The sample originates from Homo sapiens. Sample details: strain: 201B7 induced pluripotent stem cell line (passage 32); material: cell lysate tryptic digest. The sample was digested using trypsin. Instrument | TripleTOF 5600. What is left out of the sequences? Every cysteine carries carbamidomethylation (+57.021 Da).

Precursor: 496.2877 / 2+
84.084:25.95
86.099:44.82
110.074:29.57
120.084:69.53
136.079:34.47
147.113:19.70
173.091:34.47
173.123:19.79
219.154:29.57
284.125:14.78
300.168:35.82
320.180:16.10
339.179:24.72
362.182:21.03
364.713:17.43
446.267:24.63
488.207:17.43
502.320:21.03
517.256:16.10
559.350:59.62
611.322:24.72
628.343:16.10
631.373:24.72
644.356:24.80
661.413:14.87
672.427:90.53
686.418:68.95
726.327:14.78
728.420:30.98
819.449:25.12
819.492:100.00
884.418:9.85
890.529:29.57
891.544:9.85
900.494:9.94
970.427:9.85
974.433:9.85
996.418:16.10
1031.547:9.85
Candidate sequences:
* ATEKSVKTK: 85%
PTMs: none
Mass error: -10.2 ppm
Cleavages seen: 3 of 8
Protein's organism: Homo sapiens
Order not fixed by the main ion series: A1-T2, E3-S5, V6-T8
Identified fragments: 147.113 -> y1 | 173.091 -> b2 | 284.125 -> b3-H2O | 517.256 -> b5 | 672.427 -> y6-H2O | 819.492 -> y7